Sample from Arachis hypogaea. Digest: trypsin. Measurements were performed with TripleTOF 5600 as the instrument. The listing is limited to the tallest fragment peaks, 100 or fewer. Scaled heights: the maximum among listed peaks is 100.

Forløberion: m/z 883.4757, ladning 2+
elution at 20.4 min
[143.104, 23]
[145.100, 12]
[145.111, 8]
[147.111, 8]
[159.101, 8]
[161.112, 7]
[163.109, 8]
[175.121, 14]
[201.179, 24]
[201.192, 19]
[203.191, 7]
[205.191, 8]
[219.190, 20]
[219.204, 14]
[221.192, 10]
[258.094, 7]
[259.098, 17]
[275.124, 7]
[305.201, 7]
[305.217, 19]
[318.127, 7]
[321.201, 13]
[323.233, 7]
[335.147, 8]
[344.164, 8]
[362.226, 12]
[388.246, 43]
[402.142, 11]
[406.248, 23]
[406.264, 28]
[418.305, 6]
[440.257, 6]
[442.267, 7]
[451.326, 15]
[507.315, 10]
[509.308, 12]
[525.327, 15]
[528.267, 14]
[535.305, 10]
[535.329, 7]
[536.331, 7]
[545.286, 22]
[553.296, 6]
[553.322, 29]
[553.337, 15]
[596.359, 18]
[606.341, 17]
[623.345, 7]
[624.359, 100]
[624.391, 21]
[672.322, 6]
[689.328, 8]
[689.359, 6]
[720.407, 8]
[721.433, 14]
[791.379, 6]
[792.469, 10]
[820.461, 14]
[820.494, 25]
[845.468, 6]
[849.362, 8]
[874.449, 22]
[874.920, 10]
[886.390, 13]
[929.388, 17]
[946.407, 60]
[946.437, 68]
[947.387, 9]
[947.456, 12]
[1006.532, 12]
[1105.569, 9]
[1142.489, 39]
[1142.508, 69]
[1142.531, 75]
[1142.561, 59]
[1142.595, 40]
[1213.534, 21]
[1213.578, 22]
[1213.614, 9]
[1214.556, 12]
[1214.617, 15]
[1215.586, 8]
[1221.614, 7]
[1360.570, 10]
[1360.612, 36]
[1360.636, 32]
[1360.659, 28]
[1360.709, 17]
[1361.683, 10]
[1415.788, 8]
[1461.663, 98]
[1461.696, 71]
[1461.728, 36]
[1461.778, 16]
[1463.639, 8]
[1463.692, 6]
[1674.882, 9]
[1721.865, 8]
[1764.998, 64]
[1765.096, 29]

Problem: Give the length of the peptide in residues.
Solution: 13 residues in total.

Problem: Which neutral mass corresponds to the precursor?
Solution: 1764.937 Da = 2 × (m/z − 1.00728).

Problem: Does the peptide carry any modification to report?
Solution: Yes, the peptide carries an iTRAQ 8-plex tag on the N-terminus, carbamidomethylation on C7 and carbamidomethylation on C12.

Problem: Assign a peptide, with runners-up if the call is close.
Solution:
#1 [iTRAQ8plex]-TFAPVPC[Carbamidomethyl]GSPLC[Carbamidomethyl]R	99%

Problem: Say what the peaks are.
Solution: 175.121 = y1 +R | 335.147 = y2 +C[Carbamidomethyl] | 545.286 = y4 +PL | 689.328 = y6 +GS | 849.362 = y7 +C[Carbamidomethyl] | 946.437 = y8 +P | 1142.531 = y10 +PV | 1213.578 = y11 +A | 1360.659 = y12 +F | 406.264 = b1 +[iTRAQ8plex]-T | 553.322 = b2 +F | 624.359 = b3 +A | 721.433 = b4 +P | 820.494 = b5 +V | 1221.614 = b9 | 318.127 = y2-NH3 | 528.267 = y4-NH3 | 672.322 = y6-NH3 | 929.388 = y8-NH3 | 525.327 = a2 | 596.359 = a3 | 874.449 = p-H2O(2+) | 402.142 = internal PC[Carbamidomethyl]GS

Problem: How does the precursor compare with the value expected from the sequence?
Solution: Theoretical m/z = 883.4552, thus error = +23.2 ppm.

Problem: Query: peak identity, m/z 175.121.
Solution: m/z 175.121 represents y1, namely the last residue (R), charge 1+.

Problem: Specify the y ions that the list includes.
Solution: y1, y2, y4, y6, y7, y8, y10, y11 and y12.

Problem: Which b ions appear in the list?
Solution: b1, b2, b3, b4, b5 and b9.